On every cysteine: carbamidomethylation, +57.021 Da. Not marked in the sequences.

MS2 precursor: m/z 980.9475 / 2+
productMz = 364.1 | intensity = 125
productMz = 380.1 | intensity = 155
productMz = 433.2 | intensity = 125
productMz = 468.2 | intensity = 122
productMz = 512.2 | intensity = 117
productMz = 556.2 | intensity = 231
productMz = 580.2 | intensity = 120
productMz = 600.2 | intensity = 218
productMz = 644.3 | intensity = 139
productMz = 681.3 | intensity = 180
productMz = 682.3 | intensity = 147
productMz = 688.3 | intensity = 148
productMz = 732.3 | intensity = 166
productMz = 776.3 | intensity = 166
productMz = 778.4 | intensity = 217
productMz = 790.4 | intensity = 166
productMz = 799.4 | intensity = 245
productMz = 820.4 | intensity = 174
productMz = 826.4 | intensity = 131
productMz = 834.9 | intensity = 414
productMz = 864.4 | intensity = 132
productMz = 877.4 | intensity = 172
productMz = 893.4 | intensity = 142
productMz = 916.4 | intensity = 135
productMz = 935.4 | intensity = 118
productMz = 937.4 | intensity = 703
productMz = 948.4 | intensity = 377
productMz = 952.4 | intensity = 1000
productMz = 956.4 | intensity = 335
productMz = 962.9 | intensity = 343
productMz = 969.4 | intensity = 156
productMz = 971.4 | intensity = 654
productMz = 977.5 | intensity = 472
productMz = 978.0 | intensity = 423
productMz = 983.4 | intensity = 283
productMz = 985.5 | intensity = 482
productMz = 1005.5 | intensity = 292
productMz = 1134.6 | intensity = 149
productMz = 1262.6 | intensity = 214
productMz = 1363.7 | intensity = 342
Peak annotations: 778.4 is y(5); 877.4 is y(6); 1005.5 is y(7); 1134.6 is y(8); 1262.6 is y(9); 1363.7 is y(10); 834.9 is y(13)²⁺; 916.4 is y(14)²⁺; 364.1 is b(3); 956.4 is b(8); 820.4 is b(13)²⁺; 790.4 is y(12)-H2O²⁺; 433.2 is b(4)-H2O; 580.2 is b(5)-H2O; 681.3 is b(6)-H2O; 799.4 is y(12)²⁺ or a(7)
Likeliest peptide: EYASFTQEQVDK(succ)IFR
Assignment confidence: 50%
Observed mass: 1959.880 Da

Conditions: Proteolysis was carried out with trypsin. Low-resolution MS/MS; allow 0.5 m/z on fragment masses.